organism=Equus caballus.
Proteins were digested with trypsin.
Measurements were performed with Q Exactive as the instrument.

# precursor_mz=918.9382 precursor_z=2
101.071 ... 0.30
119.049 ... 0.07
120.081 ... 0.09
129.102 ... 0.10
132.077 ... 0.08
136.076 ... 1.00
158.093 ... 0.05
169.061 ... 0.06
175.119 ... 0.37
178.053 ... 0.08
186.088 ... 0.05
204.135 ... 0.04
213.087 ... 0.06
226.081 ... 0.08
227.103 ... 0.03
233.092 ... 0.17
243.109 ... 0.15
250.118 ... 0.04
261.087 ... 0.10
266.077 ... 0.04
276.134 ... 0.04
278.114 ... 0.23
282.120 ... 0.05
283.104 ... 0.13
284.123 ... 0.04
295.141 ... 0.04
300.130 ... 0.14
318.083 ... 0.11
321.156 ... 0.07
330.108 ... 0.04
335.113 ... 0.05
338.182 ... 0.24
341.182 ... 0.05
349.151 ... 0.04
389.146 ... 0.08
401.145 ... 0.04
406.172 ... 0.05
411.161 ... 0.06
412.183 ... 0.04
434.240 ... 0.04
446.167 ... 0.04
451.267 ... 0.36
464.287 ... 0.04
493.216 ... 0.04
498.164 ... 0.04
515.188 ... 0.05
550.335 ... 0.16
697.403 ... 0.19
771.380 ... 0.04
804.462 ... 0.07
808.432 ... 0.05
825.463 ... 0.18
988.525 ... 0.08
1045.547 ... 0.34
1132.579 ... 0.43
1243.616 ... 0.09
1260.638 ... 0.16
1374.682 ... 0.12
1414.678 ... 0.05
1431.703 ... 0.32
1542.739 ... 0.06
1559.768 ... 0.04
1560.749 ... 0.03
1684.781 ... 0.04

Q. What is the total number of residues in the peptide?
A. Its length is 15 residues.

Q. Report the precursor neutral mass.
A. 1835.862 Da; that is (m/z − 1.00728) times 2.

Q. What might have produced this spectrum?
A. YNQGNQSGYQFVLYR (99%)

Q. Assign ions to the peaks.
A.
| m/z | ion |
|---|---|
| 101.071 | imm. Q |
| 120.081 | imm. F |
| 136.076 | imm. Y |
| 158.093 | y1-17 |
| 175.119 | y1 |
| 186.088 | internal-QG |
| 243.109 | internal-NQ |
| 250.118 | a2 |
| 261.087 | b2-17 |
| 276.134 | internal-QF |
| 278.114 | b2 |
| 300.130 | internal-NQG |
| 321.156 | y2-17 |
| 338.182 | y2 |
| 349.151 | internal-GYQ |
| 389.146 | b3-17 |
| 406.172 | b3 |
| 434.240 | y3-17 |
| 446.167 | b4-17 |
| 451.267 | y3 |
| 550.335 | y4 |
| 697.403 | y5 |
| 771.380 | y13-18^2+ |
| 808.432 | y6-17 |
| 825.463 | y6 |
| 988.525 | y7 |
| 1045.547 | y8 |
| 1132.579 | y9 |
| 1243.616 | y10-17 |
| 1260.638 | y10 |
| 1374.682 | y11 |
| 1414.678 | y12-17 |
| 1431.703 | y12 |
| 1542.739 | y13-17 |
| 1559.768 | y13 |